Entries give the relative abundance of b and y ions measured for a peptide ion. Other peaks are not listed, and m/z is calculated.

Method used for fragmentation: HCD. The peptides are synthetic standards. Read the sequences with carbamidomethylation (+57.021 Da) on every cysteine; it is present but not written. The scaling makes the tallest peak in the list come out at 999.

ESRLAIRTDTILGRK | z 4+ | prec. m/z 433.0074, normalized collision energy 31
147.113,70 y1
237.163,150 y4(2+)
293.705,10 y5(2+)
344.229,20 y6(2+)
360.235,539 y3
373.183,20 b3
413.748,20 b7(2+)
457.265,30 b12(3+)
473.319,899 y4
486.267,20 b4
521.786,769 b9(2+)
533.993,30 y14(3+)
557.304,20 b5
572.309,999 b10(2+)
586.404,30 y5
586.859,20 y10(2+)
628.852,250 b11(2+)

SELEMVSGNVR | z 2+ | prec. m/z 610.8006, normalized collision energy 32
175.119,270 y1
217.082,839 b2
330.166,300 b3
445.252,300 y4
459.209,190 b4
532.284,909 y5
590.249,30 b5
631.352,719 y6
762.393,999 y7
891.435,719 y8
1004.519,370 y9

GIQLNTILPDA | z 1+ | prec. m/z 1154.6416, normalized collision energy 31
171.113,130 b2
299.171,999 b3
302.135,629 y3
412.255,569 b4
415.219,330 y4
526.298,100 b5
627.346,500 b6
740.430,480 b7
853.514,160 b8

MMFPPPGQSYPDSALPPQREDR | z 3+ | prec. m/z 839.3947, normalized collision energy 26
175.119,30 y1
263.088,100 b2
290.146,10 y2
410.157,40 b3
584.807,40 y10(2+)
690.847,10 y12(2+)
703.348,999 y5
815.895,20 y14(2+)
908.435,20 y16(2+)
956.961,100 y17(2+)
1005.487,200 y18(2+)
1054.014,280 y19(2+)
1127.548,40 y20(2+)
1168.607,20 y10
1193.068,10 y21(2+)

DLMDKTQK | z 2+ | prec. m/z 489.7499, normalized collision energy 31
147.113,270 y1
229.118,340 b2
275.171,60 y2
375.694,360 y6(2+)
376.219,160 y3
432.236,270 y7(2+)
475.186,20 b4
504.314,230 y4
603.281,20 b5
619.341,470 y5
704.328,80 b6
750.381,999 y6
832.387,30 b7
863.466,30 y7

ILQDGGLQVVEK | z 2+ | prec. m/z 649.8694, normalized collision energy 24
147.113,80 y1
227.175,450 b2
276.155,130 y2
355.234,240 b3
375.224,160 y3
470.261,120 b4
474.292,90 y4
527.282,20 b5
536.785,999 y10(2+)
584.304,40 b6
593.327,370 y11(2+)
602.351,130 y5
697.388,40 b7
715.435,70 y6
772.456,110 y7
825.446,40 b8
829.478,350 y8
924.515,80 b9
944.505,879 y9
1023.583,60 b10
1072.563,839 y10
1152.626,40 b11
1185.647,80 y11

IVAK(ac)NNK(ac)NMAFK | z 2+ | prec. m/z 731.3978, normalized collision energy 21
147.113,120 y1
213.160,180 b2
284.197,60 b3
294.181,100 y2
365.218,90 y3
454.302,100 b4
496.259,60 y4
568.345,20 b5
584.811,20 b10(2+)
589.803,230 y9(2+)
610.302,60 y5
625.322,999 y10(2+)
674.856,90 y11(2+)
682.388,20 b6
780.407,60 y6
852.494,20 b7
894.450,110 y7
966.537,20 b8
1008.493,390 y8
1097.577,70 b9
1168.614,60 b10
1178.599,120 y9
1249.636,380 y10
1315.683,80 b11

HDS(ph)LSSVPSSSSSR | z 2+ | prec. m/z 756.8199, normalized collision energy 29
175.119,30 y1
253.093,380 b2
262.151,20 y2
349.183,10 y3
420.091,60 b3
436.215,50 y4
523.247,20 y5
533.176,30 b4
610.279,40 y6
620.208,70 b5
707.332,999 y7
806.400,100 y8
893.432,190 y9
980.464,290 y10
1093.548,160 y11
1260.547,90 y12
1375.574,50 y13

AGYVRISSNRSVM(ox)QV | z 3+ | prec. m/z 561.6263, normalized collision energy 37
118.086,300 y1
129.066,250 b2
246.145,90 y2
274.153,30 b5(2+)
292.129,140 b3
391.198,30 b4
393.180,50 y3
547.299,110 b5
552.799,320 b10(2+)
596.315,549 b11(2+)
645.849,599 b12(2+)
646.841,130 y11(2+)
660.383,160 b6
696.375,390 y12(2+)
719.367,999 b13(2+)
747.415,60 b7
777.906,110 y13(2+)
783.396,230 b14(2+)
806.417,160 y14(2+)